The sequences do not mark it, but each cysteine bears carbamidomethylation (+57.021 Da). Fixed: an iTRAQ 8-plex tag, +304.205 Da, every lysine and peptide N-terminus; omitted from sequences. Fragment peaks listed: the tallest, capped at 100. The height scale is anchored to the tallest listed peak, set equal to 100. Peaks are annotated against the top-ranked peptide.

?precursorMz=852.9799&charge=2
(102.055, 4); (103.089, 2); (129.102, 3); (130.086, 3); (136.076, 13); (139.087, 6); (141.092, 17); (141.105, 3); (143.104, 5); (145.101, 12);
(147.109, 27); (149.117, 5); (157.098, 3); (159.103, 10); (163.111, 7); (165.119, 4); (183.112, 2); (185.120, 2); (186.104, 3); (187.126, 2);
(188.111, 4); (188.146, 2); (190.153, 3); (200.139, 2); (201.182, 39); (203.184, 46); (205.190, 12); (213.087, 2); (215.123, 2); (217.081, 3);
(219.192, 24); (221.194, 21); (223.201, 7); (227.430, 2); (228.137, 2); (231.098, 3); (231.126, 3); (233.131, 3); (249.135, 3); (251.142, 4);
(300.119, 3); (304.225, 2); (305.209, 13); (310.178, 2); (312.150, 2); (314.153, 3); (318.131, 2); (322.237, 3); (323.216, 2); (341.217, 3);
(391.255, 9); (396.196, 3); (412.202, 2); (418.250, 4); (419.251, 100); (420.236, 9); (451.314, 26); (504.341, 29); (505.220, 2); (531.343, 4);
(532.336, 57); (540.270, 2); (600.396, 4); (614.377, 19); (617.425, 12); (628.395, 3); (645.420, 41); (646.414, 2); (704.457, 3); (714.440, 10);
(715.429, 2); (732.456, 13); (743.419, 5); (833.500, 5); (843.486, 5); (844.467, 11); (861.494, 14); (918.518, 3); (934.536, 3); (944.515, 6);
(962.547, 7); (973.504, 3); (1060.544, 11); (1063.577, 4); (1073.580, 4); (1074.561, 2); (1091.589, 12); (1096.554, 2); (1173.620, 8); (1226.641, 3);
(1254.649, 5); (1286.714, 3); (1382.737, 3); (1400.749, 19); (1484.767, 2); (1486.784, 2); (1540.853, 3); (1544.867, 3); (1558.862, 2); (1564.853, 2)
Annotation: 451.31 (y1 +K); 614.38 (y2 +Y); 743.42 (y3 +E); 844.47 (y4 +T); 973.50 (y5 +E); 1060.54 (y6 +S); 1173.62 (y7 +L); 1286.71 (y8 +L); 419.25 (b1 +N); 532.34 (b2 +L); 645.42 (b3 +L); 732.46 (b4 +S); 861.49 (b5 +E); 962.55 (b6 +T); 1091.59 (b7 +E); 1254.65 (b8 +Y); 628.40 (b3-NH3); 714.44 (b4-H2O); 715.43 (b4-NH3); 843.49 (b5-H2O); 944.52 (b6-H2O); 1073.58 (b7-H2O); 1074.56 (b7-NH3); 391.26 (a1); 504.34 (a2); 617.43 (a3); 704.46 (a4); 833.50 (a5); 213.09 (int ET-H2O); 217.08 (int SE); 231.10 (int ET); 102.06 (immonium E); 136.08 (immonium Y); 305.21 (intact tag)
Putative peptide: NLLSETEYK, probability 0.99
PTMs: only the fixed ones
Precursor neutral mass: 1703.945 Da
Order not shown by the fragments: none

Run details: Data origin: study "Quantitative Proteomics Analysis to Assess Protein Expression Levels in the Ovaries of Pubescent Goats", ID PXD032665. Sample species: Capra hircus. Ovarian proteins extracted, trypsin digested, iTRAQ labelled and pooled; Easy-nLC 1200 C18 nano-LC (60 min gradient) coupled to Orbitrap Exploris 480, nano-ESI positive, data-dependent acquisition with HCD. Experimental condition: strain: Anhui white goat; material: ovary; itraq mix: prepubertal and pubertal ovaries. Enzyme: trypsin.